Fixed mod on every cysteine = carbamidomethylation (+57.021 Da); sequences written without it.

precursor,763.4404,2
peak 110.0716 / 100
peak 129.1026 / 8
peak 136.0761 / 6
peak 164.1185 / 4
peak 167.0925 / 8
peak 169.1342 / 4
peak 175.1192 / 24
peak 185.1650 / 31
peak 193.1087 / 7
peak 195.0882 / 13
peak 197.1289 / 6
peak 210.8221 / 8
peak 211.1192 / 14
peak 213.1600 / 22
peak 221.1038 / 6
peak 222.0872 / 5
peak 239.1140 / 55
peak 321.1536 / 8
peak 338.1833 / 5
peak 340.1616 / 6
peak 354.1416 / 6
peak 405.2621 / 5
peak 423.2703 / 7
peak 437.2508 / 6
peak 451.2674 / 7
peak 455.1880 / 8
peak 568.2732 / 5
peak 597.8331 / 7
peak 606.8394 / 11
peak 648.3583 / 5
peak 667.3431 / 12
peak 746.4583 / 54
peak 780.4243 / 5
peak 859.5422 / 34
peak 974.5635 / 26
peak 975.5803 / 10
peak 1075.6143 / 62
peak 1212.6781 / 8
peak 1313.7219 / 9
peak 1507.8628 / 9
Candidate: VLTHTDIPVIVYR
Probability: 99%
Mods: none; Chemical formula: C71H116N18O19; Precursor mass error: -0.1 ppm; Intensity explained: 87%; Backbone bonds with an ion: 9 of 12; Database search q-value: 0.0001; Organism: Cupriavidus necator; Precursor neutral mass: 1524.866 Da; Order not fixed by the main ion series: V1-L2, P8-I10
Ion assignments: imm. H = 110.0716; imm. Y = 136.0761; int. PV-CO = 169.1342; y1 = 175.1192; a2 = 185.1650; int. PV = 197.1289; int. TH-CO = 211.1192; b2 = 213.1600; int. TH-H2O = 221.1038; int. TH = 239.1140; y2-NH3 = 321.1536; y2 = 338.1833; int. THT = 340.1616; int. HTD = 354.1416; a4 = 423.2703; y3 = 437.2508; b4 = 451.2674; int. THTD = 455.1880; y10-H2O++ = 597.8331; y10++ = 606.8394; y11-H2O++ = 648.3583; b6 = 667.3431; y6 = 746.4583; b7 = 780.4243; y7 = 859.5422; y8 = 974.5635; y9 = 1075.6143; y10 = 1212.6781; y11 = 1313.7219

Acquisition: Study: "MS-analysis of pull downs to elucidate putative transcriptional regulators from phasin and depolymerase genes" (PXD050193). Organism of origin: Cupriavidus necator H16. Sample details: strain: Re2058/pCB113 (derived from H16); material: promoter pull-down eluate from crude protein extract; medium: mineral salts medium with canola oil and urea; treatment: promoter DNA pull-down. The protease used was trypsin. Mass spectrometer used: Q Exactive HF. Where isotope peaks gave a fragment's charge, it was converted to its singly charged m/z.